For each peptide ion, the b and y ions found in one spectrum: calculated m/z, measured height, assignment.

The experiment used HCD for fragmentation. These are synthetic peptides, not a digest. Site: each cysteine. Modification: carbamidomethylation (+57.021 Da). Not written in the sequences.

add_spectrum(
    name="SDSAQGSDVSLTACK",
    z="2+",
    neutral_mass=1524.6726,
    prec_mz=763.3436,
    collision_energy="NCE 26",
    ions=[(147.113, 1313, "y1"), (203.066, 1633, "b2"), (307.143, 1131, "y2"), (361.135, 1210, "b4"), (378.181, 1525, "y3"), (479.228, 1342, "y4"), (489.194, 1332, "b5"), (583.280, 1447, "y11^2"), (618.798, 993, "y12^2"), (662.314, 881, "y13^2"), (679.344, 2961, "y6"), (893.440, 1401, "y8"), (980.472, 2343, "y9"), (1037.493, 10000, "y10"), (1165.552, 1530, "y11")]
)

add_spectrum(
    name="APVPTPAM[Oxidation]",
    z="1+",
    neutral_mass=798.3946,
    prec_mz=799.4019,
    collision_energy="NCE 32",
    ions=[(166.053, 994, "y1"), (169.097, 1322, "b2"), (237.090, 671, "y2"), (268.166, 967, "b3"), (334.143, 10000, "y3"), (365.218, 370, "b4"), (435.191, 686, "y4"), (466.266, 894, "b5"), (532.244, 4482, "y5"), (563.319, 37, "b6"), (631.312, 208, "y6"), (634.356, 152, "b7"), (728.365, 108, "y7")]
)

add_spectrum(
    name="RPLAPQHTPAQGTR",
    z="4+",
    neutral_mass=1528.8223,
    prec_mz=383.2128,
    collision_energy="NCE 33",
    ions=[(175.119, 3955, "y1"), (254.161, 2133, "b2"), (276.167, 1031, "y2"), (315.172, 1515, "y6^2"), (333.188, 8472, "y3"), (367.245, 10000, "b3"), (400.730, 2542, "b7^2"), (438.282, 3215, "b4"), (451.254, 5010, "b8^2"), (461.247, 3650, "y4"), (532.284, 807, "y5"), (535.299, 1895, "b10^2"), (629.337, 3237, "y6"), (663.394, 2371, "b6")]
)

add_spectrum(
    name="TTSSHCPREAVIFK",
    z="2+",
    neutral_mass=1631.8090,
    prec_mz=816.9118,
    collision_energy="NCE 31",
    ions=[(147.113, 3147, "y1"), (203.103, 713, "b2"), (294.181, 7090, "y2"), (407.265, 2366, "y3"), (514.226, 972, "b5"), (564.249, 3376, "b10^2"), (613.783, 10000, "b11^2"), (670.325, 7310, "b12^2"), (672.348, 809, "y11^2"), (674.256, 1836, "b6"), (715.864, 1187, "y12^2"), (743.859, 3638, "b13^2"), (766.388, 1009, "y13^2"), (862.515, 650, "y7"), (959.567, 2886, "y8"), (1119.598, 2061, "y9"), (1127.490, 911, "b10"), (1226.558, 2661, "b11"), (1256.657, 944, "y10"), (1339.642, 4575, "b12"), (1430.721, 710, "y12"), (1486.711, 870, "b13")]
)

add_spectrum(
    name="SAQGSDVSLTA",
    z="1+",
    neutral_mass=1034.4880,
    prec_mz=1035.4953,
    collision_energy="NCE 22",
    ions=[(287.135, 241, "b3"), (344.156, 207, "b4"), (391.219, 109, "y4"), (431.188, 339, "b5"), (490.287, 362, "y5"), (546.215, 2595, "b6"), (605.314, 356, "y6"), (645.284, 10000, "b7"), (692.346, 320, "y7"), (732.316, 4885, "b8"), (749.368, 1160, "y8"), (845.400, 9497, "b9"), (877.426, 2629, "y9"), (946.448, 9531, "b10")]
)

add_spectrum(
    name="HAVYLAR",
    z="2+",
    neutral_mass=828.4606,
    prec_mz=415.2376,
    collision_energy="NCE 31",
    ions=[(175.119, 2720, "y1"), (209.103, 7070, "b2"), (246.156, 327, "y2"), (308.172, 816, "b3"), (359.240, 517, "y3"), (471.235, 422, "b4"), (522.303, 2930, "y4"), (584.319, 290, "b5"), (621.372, 8481, "y5"), (655.356, 150, "b6"), (692.409, 10000, "y6")]
)

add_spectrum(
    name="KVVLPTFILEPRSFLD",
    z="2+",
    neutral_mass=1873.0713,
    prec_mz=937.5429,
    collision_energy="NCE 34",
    ions=[(228.171, 2075, "b2"), (247.129, 165, "y2"), (327.239, 4568, "b3"), (440.323, 10000, "b4"), (537.376, 349, "b5"), (638.424, 281, "b6"), (717.885, 939, "y12^2"), (734.383, 8618, "y6"), (774.427, 334, "y13^2"), (785.492, 469, "b7"), (814.482, 233, "b14^2"), (863.426, 1567, "y7"), (898.576, 502, "b8"), (976.510, 2659, "y8"), (1011.660, 223, "b9"), (1089.594, 1776, "y9"), (1140.703, 438, "b10"), (1236.662, 1243, "y10"), (1337.710, 854, "y11"), (1434.763, 9136, "y12"), (1547.847, 651, "y13")]
)